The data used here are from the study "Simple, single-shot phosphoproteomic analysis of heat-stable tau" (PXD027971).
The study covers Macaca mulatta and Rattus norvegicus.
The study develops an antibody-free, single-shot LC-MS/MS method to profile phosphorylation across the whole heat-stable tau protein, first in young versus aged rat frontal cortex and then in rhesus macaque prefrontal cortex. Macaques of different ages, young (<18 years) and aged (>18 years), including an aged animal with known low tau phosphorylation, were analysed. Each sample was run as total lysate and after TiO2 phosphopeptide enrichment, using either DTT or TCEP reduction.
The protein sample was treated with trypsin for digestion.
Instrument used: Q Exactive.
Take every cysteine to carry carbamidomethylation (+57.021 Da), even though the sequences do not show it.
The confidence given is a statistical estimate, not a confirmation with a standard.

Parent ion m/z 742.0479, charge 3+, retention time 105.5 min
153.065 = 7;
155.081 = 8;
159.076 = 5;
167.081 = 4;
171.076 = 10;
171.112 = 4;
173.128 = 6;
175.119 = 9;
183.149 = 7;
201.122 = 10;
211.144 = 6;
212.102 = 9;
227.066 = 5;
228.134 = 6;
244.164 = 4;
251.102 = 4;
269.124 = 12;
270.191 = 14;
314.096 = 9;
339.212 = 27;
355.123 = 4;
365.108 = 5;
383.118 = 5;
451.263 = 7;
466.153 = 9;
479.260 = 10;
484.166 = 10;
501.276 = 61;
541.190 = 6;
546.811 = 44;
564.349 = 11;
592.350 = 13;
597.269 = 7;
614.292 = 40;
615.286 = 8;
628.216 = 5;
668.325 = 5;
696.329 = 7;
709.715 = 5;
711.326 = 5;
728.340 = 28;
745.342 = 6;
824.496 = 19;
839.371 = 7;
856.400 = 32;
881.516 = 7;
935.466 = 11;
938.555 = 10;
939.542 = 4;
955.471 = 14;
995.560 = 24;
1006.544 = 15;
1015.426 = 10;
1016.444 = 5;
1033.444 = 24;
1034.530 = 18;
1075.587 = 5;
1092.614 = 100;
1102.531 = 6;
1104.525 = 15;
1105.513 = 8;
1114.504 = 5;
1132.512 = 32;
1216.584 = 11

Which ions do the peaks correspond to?
175.119 = y1, 501.276 = y5, 824.496 = y8, 881.516 = y9, 995.560 = y11, 1092.614 = y12, 546.811 = y12²⁺, 270.191 = b2, 745.342 = b7, 1033.444 = b11, 1132.512 = b12, 615.286 = b13²⁺, 1075.587 = y12-NH3, 339.212 = b3-H3PO4, 935.466 = b11-H3PO4, 1015.426 = b11-H2O, 1114.504 = b12-H2O, 1104.525 = a12, 155.081 = internal PG, 183.149 = internal PL-CO, 211.144 = internal PL, 212.102 = internal PGG, 269.124 = internal PGGG, 479.260 = internal PGGGPL

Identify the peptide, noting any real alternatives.
- RLS[+79.9663]PPGGSGSGVPGGGPLLPTAGR, probability 95%

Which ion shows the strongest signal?
The ion observed at m/z 1092.614 is y12. It represents the last 12 residues (PGGGPLLPTAGR), charge 1+.

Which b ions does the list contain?
b2, b7, b11, b12 and b13.

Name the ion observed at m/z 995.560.
m/z 995.560 is y11: the last 11 residues (GGGPLLPTAGR), charge 1+.